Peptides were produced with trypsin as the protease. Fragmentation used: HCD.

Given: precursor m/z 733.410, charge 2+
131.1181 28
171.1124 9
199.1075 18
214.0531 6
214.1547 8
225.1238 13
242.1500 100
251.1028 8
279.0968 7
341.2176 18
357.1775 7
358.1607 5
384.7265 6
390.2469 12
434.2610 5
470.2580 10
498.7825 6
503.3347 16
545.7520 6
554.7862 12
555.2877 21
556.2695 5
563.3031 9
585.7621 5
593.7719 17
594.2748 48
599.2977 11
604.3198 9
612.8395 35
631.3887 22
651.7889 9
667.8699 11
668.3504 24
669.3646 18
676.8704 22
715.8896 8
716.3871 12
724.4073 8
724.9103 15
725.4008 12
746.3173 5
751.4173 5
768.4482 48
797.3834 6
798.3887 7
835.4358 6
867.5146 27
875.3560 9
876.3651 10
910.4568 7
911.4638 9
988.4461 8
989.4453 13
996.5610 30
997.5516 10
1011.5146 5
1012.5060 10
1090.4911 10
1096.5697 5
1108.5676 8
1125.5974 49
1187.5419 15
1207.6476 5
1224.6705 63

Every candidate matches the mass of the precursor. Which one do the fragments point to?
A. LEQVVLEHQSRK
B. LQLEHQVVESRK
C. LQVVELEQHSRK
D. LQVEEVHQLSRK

Final answer: D, LQVEEVHQLSRK.

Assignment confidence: firm, 99%
Fragment matches:
390.25  y3
503.33  y4
631.39  y5
768.45  y6
384.73  y6(2+)
867.51  y7
434.26  y7(2+)
996.56  y8
498.78  y8(2+)
1125.60  y9
563.30  y9(2+)
1224.67  y10
612.84  y10(2+)
676.87  y11(2+)
242.15  b2
341.22  b3
470.26  b4
599.30  b5
835.44  b7
751.42  y6-NH3
1108.57  y9-NH3
554.79  y9-NH3(2+)
1207.65  y10-NH3
604.32  y10-NH3(2+)
667.87  y11-H2O(2+)
668.35  y11-NH3(2+)
225.12  b2-NH3
214.15  a2
724.41  precursor-H2O(2+)
357.18  internal QVE
358.16  internal VEE